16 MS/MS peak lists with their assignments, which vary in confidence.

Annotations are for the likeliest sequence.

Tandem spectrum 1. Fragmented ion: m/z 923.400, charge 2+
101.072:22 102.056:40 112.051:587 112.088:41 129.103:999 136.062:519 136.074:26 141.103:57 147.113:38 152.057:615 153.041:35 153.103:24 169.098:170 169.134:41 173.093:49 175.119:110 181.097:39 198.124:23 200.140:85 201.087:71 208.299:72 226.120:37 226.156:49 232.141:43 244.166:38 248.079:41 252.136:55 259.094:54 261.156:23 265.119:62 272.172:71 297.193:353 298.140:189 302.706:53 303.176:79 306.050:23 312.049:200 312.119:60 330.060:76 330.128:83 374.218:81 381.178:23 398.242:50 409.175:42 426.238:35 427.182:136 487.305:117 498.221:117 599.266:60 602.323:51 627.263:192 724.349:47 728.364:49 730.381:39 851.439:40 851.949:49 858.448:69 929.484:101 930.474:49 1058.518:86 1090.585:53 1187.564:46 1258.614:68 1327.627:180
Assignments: [(101.07, "immonium Q"), (102.06, "a1+"), (112.09, "immonium R-NH3"), (136.07, "immonium Y"), (175.12, "y1+"), (232.14, "y2+"), (265.12, "a2+"), (303.18, "y3+"), (374.22, "y4+"), (487.31, "y5+"), (602.32, "y6+"), (728.36, "y14-H3PO4++"), (730.38, "y7+"), (858.45, "y8+"), (929.48, "y9+"), (1058.52, "y10+"), (1187.56, "y11+"), (1258.61, "y12+"), (1327.63, "y13-H3PO4+")]
Possible sequences:
#1 EYKS[Phospho]AEEAQQDLAAGR	99%

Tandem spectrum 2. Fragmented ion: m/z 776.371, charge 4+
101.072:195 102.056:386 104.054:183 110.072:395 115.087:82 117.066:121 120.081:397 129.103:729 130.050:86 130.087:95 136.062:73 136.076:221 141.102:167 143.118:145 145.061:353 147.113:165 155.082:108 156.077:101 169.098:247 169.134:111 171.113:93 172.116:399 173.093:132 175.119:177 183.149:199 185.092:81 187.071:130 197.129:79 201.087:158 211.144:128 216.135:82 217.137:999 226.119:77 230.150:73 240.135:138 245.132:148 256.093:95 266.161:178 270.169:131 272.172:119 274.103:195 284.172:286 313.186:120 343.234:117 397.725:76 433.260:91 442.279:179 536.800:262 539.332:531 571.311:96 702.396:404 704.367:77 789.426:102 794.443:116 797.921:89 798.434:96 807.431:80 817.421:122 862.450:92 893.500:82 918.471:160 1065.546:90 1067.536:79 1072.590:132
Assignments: [(101.07, "immonium Q"), (102.06, "immonium E"), (110.07, "immonium H"), (117.07, "a2+"), (129.10, "y1-H2O+"), (130.09, "y1-NH3+"), (145.06, "b2+"), (147.11, "y1+"), (256.09, "b3-H2O+"), (266.16, "y2-H2O+"), (274.10, "b3+"), (284.17, "y2+"), (397.73, "b8-H3PO4++"), (536.80, "y9++"), (571.31, "y10-H3PO4++"), (794.44, "b8-H3PO4+"), (1067.54, "b11-H3PO4+"), (1072.59, "y9+")]
Possible sequences:
#1 SGEPLT[Phospho]KVDSAVQGLEATS[Phospho]PPKESHIHK	40%
#2 SGEPLTKVDS[Phospho]AVQGLEATS[Phospho]PPKESHIHK	30%
#3 SGEPLTKVDSAVQGLEAT[Phospho]S[Phospho]PPKESHIHK	15%
Too few site-determining ions to place the modification firmly.

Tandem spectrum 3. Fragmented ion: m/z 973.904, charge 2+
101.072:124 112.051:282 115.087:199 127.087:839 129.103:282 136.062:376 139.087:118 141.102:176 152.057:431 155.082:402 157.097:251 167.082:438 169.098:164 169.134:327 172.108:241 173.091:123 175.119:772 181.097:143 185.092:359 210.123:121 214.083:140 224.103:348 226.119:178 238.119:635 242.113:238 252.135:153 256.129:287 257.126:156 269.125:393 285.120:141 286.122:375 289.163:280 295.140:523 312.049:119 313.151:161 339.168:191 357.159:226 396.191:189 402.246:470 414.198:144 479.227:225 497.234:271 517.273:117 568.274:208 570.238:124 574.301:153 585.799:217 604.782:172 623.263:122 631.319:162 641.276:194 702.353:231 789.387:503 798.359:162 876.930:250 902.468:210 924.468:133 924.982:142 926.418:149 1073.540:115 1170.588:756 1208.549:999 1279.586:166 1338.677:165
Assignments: [(101.07, "immonium Q"), (175.12, "y1+"), (214.08, "b3-H3PO4+"), (285.12, "b4-H3PO4+"), (570.24, "b7-H3PO4+"), (604.78, "y11++"), (641.28, "b8-H3PO4+"), (798.36, "y7+"), (926.42, "y8+"), (1208.55, "y11+"), (1279.59, "y12+")]
Possible sequences:
#1 SGS[Phospho]APGMAPGQQGSGYQMR	45%
#2 S[Phospho]GSAPGMAPGQQGSGYQMR	45%
Too few site-determining ions to place the modification firmly.

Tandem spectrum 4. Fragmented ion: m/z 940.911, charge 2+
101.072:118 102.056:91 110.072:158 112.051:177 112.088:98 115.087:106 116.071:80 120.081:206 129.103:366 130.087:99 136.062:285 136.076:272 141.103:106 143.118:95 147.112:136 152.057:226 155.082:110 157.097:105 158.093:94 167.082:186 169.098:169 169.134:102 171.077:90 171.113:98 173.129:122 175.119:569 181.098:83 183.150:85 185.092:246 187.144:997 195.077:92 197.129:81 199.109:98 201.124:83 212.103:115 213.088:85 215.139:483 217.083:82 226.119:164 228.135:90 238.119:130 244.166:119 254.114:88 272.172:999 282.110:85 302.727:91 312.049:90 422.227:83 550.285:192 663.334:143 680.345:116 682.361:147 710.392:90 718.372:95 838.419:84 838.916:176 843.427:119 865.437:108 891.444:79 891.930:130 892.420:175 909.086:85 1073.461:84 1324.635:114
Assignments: [(102.06, "immonium E"), (120.08, "immonium F"), (129.10, "y1-H2O+"), (130.09, "y1-NH3+"), (147.11, "y1+"), (187.14, "a2+"), (197.13, "b2-H2O+"), (215.14, "b2+"), (228.14, "internal VGA"), (422.23, "y4+"), (550.29, "y6+"), (718.37, "y8-H3PO4+"), (865.44, "y9-H3PO4+"), (891.93, "p-H3PO4++"), (1324.64, "y14-H3PO4+")]
Possible sequences:
#1 TLEDPSSSTFS[Phospho]VGASSTK	85%

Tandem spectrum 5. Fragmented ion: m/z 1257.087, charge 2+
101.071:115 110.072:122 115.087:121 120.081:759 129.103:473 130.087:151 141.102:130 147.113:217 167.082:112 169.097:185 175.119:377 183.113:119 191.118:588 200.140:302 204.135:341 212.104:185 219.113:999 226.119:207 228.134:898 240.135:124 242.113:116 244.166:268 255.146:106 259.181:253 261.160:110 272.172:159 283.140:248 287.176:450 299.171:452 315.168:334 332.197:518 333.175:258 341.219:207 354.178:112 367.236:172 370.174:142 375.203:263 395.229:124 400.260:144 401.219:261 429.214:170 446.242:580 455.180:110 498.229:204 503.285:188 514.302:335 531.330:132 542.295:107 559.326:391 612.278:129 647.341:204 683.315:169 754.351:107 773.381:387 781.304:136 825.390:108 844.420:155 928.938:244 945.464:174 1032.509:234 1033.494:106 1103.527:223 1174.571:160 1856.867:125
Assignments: [(120.08, "immonium F"), (129.10, "y1-H2O+"), (130.09, "y1-NH3+"), (147.11, "y1+"), (191.12, "a2+"), (200.14, "internal LN-CO"), (204.14, "y2+"), (212.10, "internal PGG"), (219.11, "b2+"), (228.13, "internal LN"), (261.16, "internal FL"), (283.14, "internal PGGA"), (315.17, "y3-H2O+"), (332.20, "b3+"), (333.18, "y3+"), (341.22, "internal LNL"), (370.17, "internal PGGAS"), (375.20, "internal FLN"), (429.21, "b4-NH3+"), (446.24, "b4+"), (503.29, "y5+"), (531.33, "a5+"), (542.30, "b5-NH3+"), (559.33, "b5+"), (647.34, "y7+"), (773.38, "y9-H3PO4+"), (844.42, "y10-H3PO4+"), (928.94, "y23-H3PO4++"), (945.46, "y11-H3PO4+"), (1032.51, "y12-H3PO4+"), (1103.53, "y13-H3PO4+"), (1174.57, "y14-H3PO4+"), (1856.87, "y23-H3PO4+")]
Possible sequences:
#1 AFLNLPGGASGANAAASTAGS[Phospho]GSGIEGK	99%

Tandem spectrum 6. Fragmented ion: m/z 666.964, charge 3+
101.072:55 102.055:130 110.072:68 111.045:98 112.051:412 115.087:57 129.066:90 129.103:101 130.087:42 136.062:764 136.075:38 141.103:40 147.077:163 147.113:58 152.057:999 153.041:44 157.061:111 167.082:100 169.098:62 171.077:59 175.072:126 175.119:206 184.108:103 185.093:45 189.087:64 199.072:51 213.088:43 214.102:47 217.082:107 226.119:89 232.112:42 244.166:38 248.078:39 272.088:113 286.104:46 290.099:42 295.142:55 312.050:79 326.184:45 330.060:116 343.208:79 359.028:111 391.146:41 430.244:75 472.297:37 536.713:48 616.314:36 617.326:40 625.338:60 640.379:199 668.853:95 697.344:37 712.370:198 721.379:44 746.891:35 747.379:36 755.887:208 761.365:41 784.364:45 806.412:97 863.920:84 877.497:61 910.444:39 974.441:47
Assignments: [(102.06, "immonium E"), (147.08, "a2+"), (157.06, "b2-H2O+"), (175.07, "b2+"), (175.12, "y1+"), (272.09, "b3-H2O+"), (290.10, "b3+"), (326.18, "y3-NH3+"), (343.21, "y3+"), (391.15, "b4+"), (430.24, "y4+"), (625.34, "y12-H3PO4++"), (640.38, "y6+"), (668.85, "y13-H3PO4++"), (712.37, "y14-H3PO4++"), (755.89, "y15-H3PO4++"), (761.37, "y14++"), (806.41, "y16-H3PO4++"), (863.92, "y17-H3PO4++"), (877.50, "y9-H3PO4+")]
Possible sequences:
#1 SSDTSSSSERPAS[Phospho]PLSPAR	98%

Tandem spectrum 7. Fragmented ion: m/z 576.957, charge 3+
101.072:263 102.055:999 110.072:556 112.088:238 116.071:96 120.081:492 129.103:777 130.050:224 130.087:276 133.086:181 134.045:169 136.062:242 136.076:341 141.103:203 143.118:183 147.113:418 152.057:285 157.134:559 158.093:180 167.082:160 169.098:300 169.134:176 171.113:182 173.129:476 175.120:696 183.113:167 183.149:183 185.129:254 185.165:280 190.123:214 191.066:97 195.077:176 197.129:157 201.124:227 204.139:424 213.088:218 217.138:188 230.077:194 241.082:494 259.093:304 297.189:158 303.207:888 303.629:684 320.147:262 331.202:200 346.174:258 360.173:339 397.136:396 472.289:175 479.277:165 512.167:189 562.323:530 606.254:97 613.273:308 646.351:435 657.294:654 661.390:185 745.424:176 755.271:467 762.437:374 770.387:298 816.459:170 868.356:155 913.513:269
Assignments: [(101.07, "immonium Q"), (112.09, "immonium R-NH3"), (129.10, "y1-H2O+"), (130.09, "y1-NH3+"), (147.11, "y1+"), (331.20, "y6++"), (562.32, "y5+"), (657.29, "b6-H3PO4+"), (661.39, "y6+"), (755.27, "b6+"), (762.44, "y7+"), (770.39, "b7-H3PO4+"), (868.36, "b7+")]
Possible sequences:
#1 RSTS[Phospho]QDLVTVSTNLK	40%
#2 RS[Phospho]TSQDLVTVSTNLK	30%
#3 RST[Phospho]SQDLVTVSTNLK	20%
Too few site-determining ions to place the modification firmly.

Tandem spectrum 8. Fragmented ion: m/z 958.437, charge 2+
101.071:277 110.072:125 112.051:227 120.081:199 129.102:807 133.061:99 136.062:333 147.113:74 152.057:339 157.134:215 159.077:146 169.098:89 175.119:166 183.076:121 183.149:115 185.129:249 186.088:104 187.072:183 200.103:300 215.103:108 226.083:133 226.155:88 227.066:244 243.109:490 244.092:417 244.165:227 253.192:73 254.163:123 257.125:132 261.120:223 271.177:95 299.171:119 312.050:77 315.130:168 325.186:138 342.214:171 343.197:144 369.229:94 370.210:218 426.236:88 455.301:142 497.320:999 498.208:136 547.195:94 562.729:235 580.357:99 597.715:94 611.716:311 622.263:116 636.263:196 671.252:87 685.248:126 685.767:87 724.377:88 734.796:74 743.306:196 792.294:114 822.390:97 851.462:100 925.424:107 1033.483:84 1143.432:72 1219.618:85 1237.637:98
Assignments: [(129.10, "y1-H2O+"), (147.11, "y1+"), (157.13, "a2+"), (185.13, "b2+"), (186.09, "internal AGG"), (226.16, "y2-H2O+"), (244.17, "y2+"), (299.17, "internal LAGG"), (342.21, "a5+"), (370.21, "b5+"), (497.32, "y4+"), (580.36, "y5-H3PO4+"), (636.26, "y12-H2O++"), (822.39, "y7+"), (1033.48, "y10-H3PO4+")]
Possible sequences:
#1 ALAGGLGSGTAS[Phospho]AGST[Phospho]PRPK	70%
#2 ALAGGLGSGT[Phospho]ASAGST[Phospho]PRPK	10%
Too few site-determining ions to place the modification firmly.

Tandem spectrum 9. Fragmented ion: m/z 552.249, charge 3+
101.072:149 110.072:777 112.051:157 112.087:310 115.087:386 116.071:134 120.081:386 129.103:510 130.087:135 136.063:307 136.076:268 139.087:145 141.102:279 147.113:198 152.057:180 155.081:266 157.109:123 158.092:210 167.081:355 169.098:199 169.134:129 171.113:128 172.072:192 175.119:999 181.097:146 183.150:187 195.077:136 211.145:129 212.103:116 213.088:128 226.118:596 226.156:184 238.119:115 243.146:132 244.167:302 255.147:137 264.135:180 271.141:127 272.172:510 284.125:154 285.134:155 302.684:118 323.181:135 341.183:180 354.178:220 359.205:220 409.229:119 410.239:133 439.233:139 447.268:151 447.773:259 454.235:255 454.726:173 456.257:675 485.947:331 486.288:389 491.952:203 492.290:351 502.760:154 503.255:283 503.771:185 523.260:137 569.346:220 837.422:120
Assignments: [(112.09, "immonium R-NH3"), (157.11, "y1-H2O+"), (158.09, "y1-NH3+"), (172.07, "b2+"), (175.12, "y1+"), (243.15, "a3+"), (271.14, "b3+"), (359.21, "y3+"), (439.23, "y4-NH3+"), (456.26, "y4+"), (569.35, "y5+")]
Possible sequences:
#1 NGVIDRS[Phospho]S[Phospho]PLPPSR	90%

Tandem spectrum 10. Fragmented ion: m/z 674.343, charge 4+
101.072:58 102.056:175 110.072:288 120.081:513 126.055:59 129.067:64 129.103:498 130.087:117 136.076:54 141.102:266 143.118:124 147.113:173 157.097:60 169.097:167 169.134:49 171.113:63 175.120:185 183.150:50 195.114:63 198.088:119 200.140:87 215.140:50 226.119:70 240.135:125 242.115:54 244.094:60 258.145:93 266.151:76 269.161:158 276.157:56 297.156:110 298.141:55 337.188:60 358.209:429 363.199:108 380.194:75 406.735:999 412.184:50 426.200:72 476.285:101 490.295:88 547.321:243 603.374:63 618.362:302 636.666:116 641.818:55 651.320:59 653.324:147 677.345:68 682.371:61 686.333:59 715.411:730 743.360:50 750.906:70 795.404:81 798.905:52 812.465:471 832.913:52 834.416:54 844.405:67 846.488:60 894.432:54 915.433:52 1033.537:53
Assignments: [(101.07, "a2+"), (102.06, "immonium E"), (110.07, "immonium H"), (129.07, "b2+"), (141.10, "internal PA-CO"), (143.12, "internal AV-CO"), (169.10, "internal PA"), (171.11, "internal AV"), (175.12, "y1+"), (195.11, "internal PP"), (198.09, "b3-H3PO4+"), (215.14, "internal LT"), (240.14, "internal PAA"), (244.09, "internal EN"), (266.15, "internal PPA"), (297.16, "b4-H3PO4+"), (337.19, "internal PPAA"), (358.21, "y7++"), (363.20, "y3+"), (406.74, "y8++"), (426.20, "b5-H3PO4+"), (476.29, "y4+"), (547.32, "y5+"), (618.36, "y6+"), (653.32, "b7-H3PO4+"), (715.41, "y7+"), (795.40, "b9-H3PO4+"), (812.47, "y8+")]
Possible sequences:
#1 AGS[Phospho]VENLAALLHMHSTAVPPAALTSR	90%
#2 AGSVENLAALLHMHS[Phospho]TAVPPAALTSR	5%
Too few site-determining ions to place the modification firmly.

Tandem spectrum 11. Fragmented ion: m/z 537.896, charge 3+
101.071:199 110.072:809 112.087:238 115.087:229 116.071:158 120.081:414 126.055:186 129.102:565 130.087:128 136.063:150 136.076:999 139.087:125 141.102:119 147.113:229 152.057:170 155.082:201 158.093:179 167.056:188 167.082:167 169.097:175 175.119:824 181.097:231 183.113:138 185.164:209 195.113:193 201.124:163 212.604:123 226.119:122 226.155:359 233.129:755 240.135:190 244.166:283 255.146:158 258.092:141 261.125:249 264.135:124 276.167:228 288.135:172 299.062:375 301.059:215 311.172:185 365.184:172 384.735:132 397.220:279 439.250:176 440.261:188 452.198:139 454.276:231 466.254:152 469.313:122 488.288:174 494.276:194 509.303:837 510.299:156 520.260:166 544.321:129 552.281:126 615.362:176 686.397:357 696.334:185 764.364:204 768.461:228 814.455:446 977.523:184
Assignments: [(112.09, "immonium R-NH3"), (120.08, "immonium F"), (136.08, "immonium Y"), (158.09, "y1-NH3+"), (175.12, "y1+"), (276.17, "y2+"), (552.28, "y4+"), (696.33, "y6+")]
Possible sequences:
#1 SATPTTNY[Phospho]GSFETR	35%
#2 SAT[Phospho]PTTNYGSFETR	25%
#3 S[Phospho]ATPTTNYGSFETR	10%
#4 SATPT[Phospho]TNYGSFETR	10%
Too few site-determining ions to place the modification firmly.

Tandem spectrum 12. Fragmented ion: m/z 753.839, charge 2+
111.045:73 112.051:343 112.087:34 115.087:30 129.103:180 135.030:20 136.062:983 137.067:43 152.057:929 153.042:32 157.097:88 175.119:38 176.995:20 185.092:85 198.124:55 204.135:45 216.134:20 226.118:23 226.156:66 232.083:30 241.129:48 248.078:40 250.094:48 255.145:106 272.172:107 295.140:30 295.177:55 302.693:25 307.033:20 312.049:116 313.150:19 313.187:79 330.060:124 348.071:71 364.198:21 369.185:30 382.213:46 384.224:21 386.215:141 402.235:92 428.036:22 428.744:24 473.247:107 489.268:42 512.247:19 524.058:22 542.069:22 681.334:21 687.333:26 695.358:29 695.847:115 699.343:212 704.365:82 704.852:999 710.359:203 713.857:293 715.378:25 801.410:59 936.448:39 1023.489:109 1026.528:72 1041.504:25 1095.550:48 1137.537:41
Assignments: [(112.09, "immonium R-NH3"), (175.12, "y1+"), (255.15, "y2-NH3+"), (272.17, "y2+"), (369.19, "b4-NH3+"), (386.22, "b4+"), (473.25, "y4+"), (512.25, "b11-H3PO4++"), (681.33, "y6-H2O+"), (699.34, "y6+"), (704.85, "p-H3PO4++"), (710.36, "b8-H3PO4+"), (936.45, "b10-H3PO4+"), (1023.49, "b11-H3PO4+"), (1137.54, "b12-H3PO4+")]
Possible sequences:
#1 GATRPSAS[Phospho]PESNPR	85%

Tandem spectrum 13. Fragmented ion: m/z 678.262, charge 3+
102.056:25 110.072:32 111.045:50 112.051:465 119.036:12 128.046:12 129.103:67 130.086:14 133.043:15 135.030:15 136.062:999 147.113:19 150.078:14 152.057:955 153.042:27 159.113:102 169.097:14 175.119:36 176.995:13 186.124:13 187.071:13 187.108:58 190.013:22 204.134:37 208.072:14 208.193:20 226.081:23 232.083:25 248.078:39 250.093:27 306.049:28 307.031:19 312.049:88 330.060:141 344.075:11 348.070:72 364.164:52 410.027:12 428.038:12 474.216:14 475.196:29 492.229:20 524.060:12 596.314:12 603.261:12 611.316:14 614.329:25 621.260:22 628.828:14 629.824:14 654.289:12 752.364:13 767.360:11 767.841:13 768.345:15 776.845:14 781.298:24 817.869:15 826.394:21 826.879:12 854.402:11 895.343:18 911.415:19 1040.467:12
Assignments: [(102.06, "immonium E"), (129.10, "y1-H2O+"), (130.09, "y1-NH3+"), (133.04, "immonium C(cam)"), (147.11, "y1+"), (175.12, "b3-H2O++"), (186.12, "y2-H2O+"), (187.11, "y2-NH3+"), (204.13, "y2+"), (364.16, "y3+"), (474.22, "y4-H2O+"), (475.20, "y4-NH3+"), (492.23, "y4+"), (603.26, "y5-H2O+"), (611.32, "b5+"), (621.26, "y5+"), (767.36, "b7-H3PO4+"), (781.30, "y6+"), (854.40, "b8-H3PO4+"), (895.34, "y7+"), (911.42, "b9-H3PO4+"), (1040.47, "b10-H3PO4+")]
Possible sequences:
#1 IPREDS[Phospho]SSGENC[Carbamidomethyl]EQC[Carbamidomethyl]GK	30%
#2 IPREDSS[Phospho]SGENC[Carbamidomethyl]EQC[Carbamidomethyl]GK	30%
#3 IPREDSSS[Phospho]GENC[Carbamidomethyl]EQC[Carbamidomethyl]GK	25%
Too few site-determining ions to place the modification firmly.

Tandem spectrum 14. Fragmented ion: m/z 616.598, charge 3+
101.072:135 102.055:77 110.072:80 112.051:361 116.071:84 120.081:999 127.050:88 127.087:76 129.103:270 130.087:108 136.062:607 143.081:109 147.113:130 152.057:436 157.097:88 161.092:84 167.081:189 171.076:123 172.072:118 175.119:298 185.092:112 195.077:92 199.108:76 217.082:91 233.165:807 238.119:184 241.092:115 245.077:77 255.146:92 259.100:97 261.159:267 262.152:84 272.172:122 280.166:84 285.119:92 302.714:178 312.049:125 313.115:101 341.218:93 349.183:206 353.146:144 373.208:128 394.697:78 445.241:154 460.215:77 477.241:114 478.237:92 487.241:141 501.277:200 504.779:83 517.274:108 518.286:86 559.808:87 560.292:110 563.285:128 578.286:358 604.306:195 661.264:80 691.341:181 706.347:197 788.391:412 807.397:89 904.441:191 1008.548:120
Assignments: [(101.07, "immonium Q"), (102.06, "immonium E"), (120.08, "immonium F"), (175.12, "y1+"), (233.17, "a2+"), (261.16, "b2+"), (262.15, "y2+"), (349.18, "y3+"), (460.22, "y4-NH3+"), (477.24, "y4+"), (487.24, "y9-H3PO4++"), (578.29, "y5+"), (706.35, "y6+"), (807.40, "y7+"), (904.44, "y8+")]
Possible sequences:
#1 FLEESGNS[Phospho]PTQTQSSR	95%

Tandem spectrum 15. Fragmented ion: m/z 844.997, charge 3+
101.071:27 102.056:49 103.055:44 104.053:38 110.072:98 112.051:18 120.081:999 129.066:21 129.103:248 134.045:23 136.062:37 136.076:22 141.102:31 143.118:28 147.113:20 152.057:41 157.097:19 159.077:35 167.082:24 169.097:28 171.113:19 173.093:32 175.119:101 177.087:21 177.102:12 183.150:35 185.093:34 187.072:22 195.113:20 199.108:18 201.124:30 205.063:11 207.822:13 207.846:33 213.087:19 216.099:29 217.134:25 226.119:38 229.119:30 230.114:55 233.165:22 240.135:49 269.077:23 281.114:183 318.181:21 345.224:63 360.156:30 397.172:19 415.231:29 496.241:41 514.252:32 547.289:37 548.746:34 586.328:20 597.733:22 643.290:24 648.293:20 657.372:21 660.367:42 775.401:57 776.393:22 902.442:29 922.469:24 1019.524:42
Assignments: [(102.06, "immonium E"), (120.08, "immonium F"), (143.12, "internal GL-CO"), (159.08, "a2+"), (171.11, "internal GL"), (175.12, "y1+"), (187.07, "b2+"), (201.12, "internal LS"), (229.12, "internal LD"), (345.22, "y3+"), (360.16, "internal PFD"), (547.29, "y5+"), (660.37, "y6+"), (775.40, "y7+"), (922.47, "y8+"), (1019.52, "y9+")]
Possible sequences:
#1 GETES[Phospho]LDDDENDNPFDLSDGLR	60%
#2 GET[Phospho]ESLDDDENDNPFDLSDGLR	25%
Too few site-determining ions to place the modification firmly.

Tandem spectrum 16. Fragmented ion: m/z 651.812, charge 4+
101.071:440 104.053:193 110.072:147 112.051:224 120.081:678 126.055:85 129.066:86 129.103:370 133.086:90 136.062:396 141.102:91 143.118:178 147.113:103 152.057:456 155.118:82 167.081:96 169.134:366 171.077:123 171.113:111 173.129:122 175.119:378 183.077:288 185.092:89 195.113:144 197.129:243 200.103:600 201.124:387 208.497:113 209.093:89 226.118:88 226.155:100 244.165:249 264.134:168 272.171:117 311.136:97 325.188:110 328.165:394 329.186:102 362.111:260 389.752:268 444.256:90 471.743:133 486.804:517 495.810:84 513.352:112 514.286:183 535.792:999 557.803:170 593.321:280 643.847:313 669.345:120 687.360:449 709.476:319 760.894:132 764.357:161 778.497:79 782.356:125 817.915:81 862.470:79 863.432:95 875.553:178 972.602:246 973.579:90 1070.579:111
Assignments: [(120.08, "immonium F"), (175.12, "y1+"), (444.26, "y4+"), (514.29, "y10++"), (557.80, "y11++"), (593.32, "y12++"), (643.85, "y13++"), (687.36, "y14++"), (760.89, "y15++"), (817.92, "y16++")]
Possible sequences:
#1 KTS[Phospho]ISANTSNFSTASPATASRPATR	35%
#2 KTSIS[Phospho]ANTSNFSTASPATASRPATR	30%
#3 KT[Phospho]SISANTSNFSTASPATASRPATR	15%
Too few site-determining ions to place the modification firmly.

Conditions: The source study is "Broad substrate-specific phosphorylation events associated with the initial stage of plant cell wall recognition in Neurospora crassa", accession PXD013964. Source organism: Neurospora crassa. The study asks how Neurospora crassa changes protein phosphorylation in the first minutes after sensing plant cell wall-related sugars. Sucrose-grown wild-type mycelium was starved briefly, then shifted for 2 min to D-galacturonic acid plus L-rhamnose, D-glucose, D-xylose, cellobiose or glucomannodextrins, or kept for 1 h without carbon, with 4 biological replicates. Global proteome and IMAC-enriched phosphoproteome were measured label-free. Digest: trypsin. Instrument = Q Exactive.